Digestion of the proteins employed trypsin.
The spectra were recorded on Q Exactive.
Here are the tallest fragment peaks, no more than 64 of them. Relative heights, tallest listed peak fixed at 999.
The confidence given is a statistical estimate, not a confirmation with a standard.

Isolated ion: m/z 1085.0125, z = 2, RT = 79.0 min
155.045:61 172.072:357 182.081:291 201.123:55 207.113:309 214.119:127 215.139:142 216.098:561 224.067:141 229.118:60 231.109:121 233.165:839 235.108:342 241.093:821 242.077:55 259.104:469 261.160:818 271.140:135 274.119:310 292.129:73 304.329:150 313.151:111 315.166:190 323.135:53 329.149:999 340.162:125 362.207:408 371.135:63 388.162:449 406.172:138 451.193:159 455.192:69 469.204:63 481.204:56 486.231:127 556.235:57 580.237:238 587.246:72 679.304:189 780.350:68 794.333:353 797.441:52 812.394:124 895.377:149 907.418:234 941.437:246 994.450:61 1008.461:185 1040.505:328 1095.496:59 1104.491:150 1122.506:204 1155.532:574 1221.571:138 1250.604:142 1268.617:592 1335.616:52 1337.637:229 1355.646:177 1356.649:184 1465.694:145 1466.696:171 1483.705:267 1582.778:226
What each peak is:
182.081: y1
329.149: y2
587.246: y5
261.160: b2
362.207: b3
812.394: b7
941.437: b8
1040.505: b9
1155.532: b10
1268.617: b11
1355.646: b12
1483.705: b13
1582.778: b14
455.192: y4-H2O
1250.604: b11-H2O
1337.637: b12-H2O
1465.694: b13-H2O
233.165: a2
172.072: NG internal
201.123: IS internal
207.113: SF-CO internal
214.119: VN internal
215.139: LT internal
216.098: SQ internal
229.118: EV internal
235.108: SF internal
241.093: NGS-H2O internal
259.104: NGS internal
271.140: VNG internal
274.119: GSF-H2O internal
292.129: GSF internal
315.166: SQV internal
406.172: NGSF internal
451.193: PSEH internal
481.204: HEVD internal
580.237: PSEHE internal
679.304: PSEHEV internal
1356.649: b12 isotope
1466.696: b13-H2O isotope
Possible peptides: {"FLTPSEHEVDISQVNGSFY": "99%"}
Formula: C98H141N23O33
Calculated mass: 2168.0062 Da
Bond coverage: 12 of 18
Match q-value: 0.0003
Neutral mass: 2168.010 Da
Termini: one end was not made by the enzyme